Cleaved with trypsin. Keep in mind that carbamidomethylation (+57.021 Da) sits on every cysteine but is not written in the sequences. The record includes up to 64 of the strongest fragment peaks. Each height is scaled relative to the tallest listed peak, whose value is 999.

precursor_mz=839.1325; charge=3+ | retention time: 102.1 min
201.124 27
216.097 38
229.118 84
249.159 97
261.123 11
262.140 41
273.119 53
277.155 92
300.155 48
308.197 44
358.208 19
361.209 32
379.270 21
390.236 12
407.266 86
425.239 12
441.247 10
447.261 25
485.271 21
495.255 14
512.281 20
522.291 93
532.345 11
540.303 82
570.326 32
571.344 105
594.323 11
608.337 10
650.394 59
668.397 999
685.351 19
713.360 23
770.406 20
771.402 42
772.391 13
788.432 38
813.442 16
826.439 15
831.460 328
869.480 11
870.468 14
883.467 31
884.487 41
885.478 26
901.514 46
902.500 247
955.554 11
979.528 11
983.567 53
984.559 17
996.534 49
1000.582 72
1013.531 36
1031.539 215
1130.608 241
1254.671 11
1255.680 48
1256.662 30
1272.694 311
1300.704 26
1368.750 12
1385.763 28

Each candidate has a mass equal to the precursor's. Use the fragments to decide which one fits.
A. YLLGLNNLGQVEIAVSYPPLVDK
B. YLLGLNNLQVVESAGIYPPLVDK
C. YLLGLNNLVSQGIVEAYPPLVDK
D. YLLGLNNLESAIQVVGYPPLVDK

Option C, YLLGLNNLVSQGIVEAYPPLVDK. Matched b and y fragment ions: 10 for A, 10 for B, 17 for C and 10 for D.

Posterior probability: 99%
Marked peaks: {"internal VE-28": 201.124, "internal SQ": 216.097, "internal VE": 229.118, "a2": 249.159, "internal YP": 261.123, "y2": 262.140, "internal SQG": 273.119, "b2": 277.155, "internal VEA": 300.155, "internal PPL": 308.197, "y3": 361.209, "b3": 390.236, "internal PPLV": 407.266, "internal PLVD": 425.239, "internal NNLV": 441.247, "b4": 447.261, "internal PPLVD": 522.291, "y5": 571.344, "y6-18": 650.394, "y6": 668.397, "b7-17": 771.402, "b7": 788.432, "y7-18": 813.442, "y7": 831.460, "b8-17": 884.487, "y8-17": 885.478, "b8": 901.514, "y8": 902.500, "b9": 1000.582, "y9-18": 1013.531, "y9": 1031.539, "y10": 1130.608, "b12-18": 1254.671, "b12-17": 1255.680, "b12": 1272.694, "y12": 1300.704, "b13-17": 1368.750, "b13": 1385.763}